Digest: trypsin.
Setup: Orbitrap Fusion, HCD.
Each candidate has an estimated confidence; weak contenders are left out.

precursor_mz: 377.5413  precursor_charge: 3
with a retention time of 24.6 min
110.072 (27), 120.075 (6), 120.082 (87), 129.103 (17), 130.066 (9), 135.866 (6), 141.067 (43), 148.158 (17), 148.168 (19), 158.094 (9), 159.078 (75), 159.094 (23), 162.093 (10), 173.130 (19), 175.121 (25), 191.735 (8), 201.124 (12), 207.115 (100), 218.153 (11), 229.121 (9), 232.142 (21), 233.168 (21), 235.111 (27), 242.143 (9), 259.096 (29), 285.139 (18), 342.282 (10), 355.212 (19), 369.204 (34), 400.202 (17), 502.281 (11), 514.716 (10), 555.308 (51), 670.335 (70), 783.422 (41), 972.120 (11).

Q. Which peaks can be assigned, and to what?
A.
y1 +R 175.121
y2 +G 232.142
y3 +H 369.204
y5 +SV 555.308
y6 +D 670.335
y7 +L 783.422
b2 +IS 201.124
y1-NH3 158.094
a2 173.130
SF-CO internal 207.115
LD internal 229.121
SF internal 235.111
immonium H 110.072
immonium F 120.082

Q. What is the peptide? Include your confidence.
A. ISFLDSVHGR [secure, 99%]